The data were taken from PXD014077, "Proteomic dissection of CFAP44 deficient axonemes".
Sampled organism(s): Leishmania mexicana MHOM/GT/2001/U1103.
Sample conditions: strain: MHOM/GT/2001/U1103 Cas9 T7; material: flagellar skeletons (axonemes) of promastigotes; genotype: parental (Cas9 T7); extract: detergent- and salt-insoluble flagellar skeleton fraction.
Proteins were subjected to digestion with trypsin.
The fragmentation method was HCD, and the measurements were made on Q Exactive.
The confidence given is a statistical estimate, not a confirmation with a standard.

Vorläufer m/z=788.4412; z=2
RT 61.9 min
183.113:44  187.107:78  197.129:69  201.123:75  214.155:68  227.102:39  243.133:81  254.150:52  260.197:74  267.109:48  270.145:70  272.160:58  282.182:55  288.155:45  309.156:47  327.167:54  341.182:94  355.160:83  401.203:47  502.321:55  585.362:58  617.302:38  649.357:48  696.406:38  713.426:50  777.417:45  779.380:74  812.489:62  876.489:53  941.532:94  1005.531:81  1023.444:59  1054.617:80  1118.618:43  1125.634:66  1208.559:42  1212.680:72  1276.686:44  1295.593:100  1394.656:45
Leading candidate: VSISALEVQM(ox)LELK
How sure: firm
Alternative assignments: n/a
PTMs: oxidation on M10 | Chemical formula: C69H122N16O23S | Theoretical neutral mass: 1574.8589 Da | Precursor error: +5.6 ppm | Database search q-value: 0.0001 | Protein's organism: Leishmania mexicana
Fragment annotation:
183.113:44[?]  187.107:78[b2+]  197.129:69[?]  201.123:75[?]  214.155:68[?]  227.102:39[?]  243.133:81[?]  254.150:52[int ISA-H2O]  260.197:74[y2+]  267.109:48[?]  270.145:70[int SIS-H2O]  272.160:58[int ISA]  282.182:55[b3-H2O+]  288.155:45[int SIS]  309.156:47[?]  327.167:54[?]  341.182:94[?]  355.160:83[?]  401.203:47[int SALE]  502.321:55[y4+]  585.362:58[y5-CH4SO+]  617.302:38[?]  649.357:48[y5+]  696.406:38[?]  713.426:50[?]  777.417:45[y6+]  779.380:74[?]  812.489:62[y7-CH4SO+]  876.489:53[y7+]  941.532:94[y8-CH4SO+]  1005.531:81[y8+]  1023.444:59[?]  1054.617:80[y9-CH4SO+]  1118.618:43[y9+]  1125.634:66[?]  1208.559:42[?]  1212.680:72[y11-CH4SO+]  1276.686:44[y11+]  1295.593:100[?]  1394.656:45[?]